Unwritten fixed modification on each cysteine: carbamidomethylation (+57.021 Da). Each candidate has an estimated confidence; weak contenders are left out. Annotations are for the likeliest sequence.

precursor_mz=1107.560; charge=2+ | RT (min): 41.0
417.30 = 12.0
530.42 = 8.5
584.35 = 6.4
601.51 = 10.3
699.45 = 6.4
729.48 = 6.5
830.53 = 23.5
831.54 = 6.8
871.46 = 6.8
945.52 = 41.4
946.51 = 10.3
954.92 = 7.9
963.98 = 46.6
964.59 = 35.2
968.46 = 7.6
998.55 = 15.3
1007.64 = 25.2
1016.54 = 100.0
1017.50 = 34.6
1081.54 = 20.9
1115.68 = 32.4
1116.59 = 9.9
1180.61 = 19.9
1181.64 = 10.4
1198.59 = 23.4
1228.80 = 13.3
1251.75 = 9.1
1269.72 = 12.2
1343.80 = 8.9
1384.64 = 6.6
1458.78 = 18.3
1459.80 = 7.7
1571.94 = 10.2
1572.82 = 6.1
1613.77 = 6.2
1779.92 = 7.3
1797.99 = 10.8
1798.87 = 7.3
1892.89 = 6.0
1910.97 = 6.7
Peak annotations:
y3: 417.30
y4: 530.42
y5-NH3: 584.35
y5: 601.51
y6: 729.48
y7: 830.53
y7 M+1: 831.54
b8: 871.46
y8: 945.52
y8 M+1: 946.51
y17^2: 963.98
b9-H2O: 968.46
y9-H2O or y18-H2O^2: 998.55
y18^2: 1007.64
y9: 1016.54
y9 M+1: 1017.50
b10-H2O: 1081.54
y10: 1115.68
y10 M+1: 1116.59
b11-H2O: 1180.61
b11-H2O M+1: 1181.64
b11: 1198.59
y11: 1228.80
b12-H2O: 1251.75
b12: 1269.72
y12: 1343.80
b13: 1384.64
y13: 1458.78
y13 M+1: 1459.80
y14: 1571.94
y14 M+1: 1572.82
b15: 1613.77
b17-H2O: 1779.92
b17: 1797.99
b17 M+1: 1798.87
b18-H2O: 1892.89
b18: 1910.97
First choice: SLSPEELDDLVADTQALLER, confident, 99%
Intensity explained: 93% | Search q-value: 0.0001

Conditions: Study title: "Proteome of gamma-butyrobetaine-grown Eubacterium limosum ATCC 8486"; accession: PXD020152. The material is from Eubacterium limosum. Cleaved with trypsin. Mass spectrometer used: Orbitrap Fusion. Fragment m/z values are accurate only to about 0.5.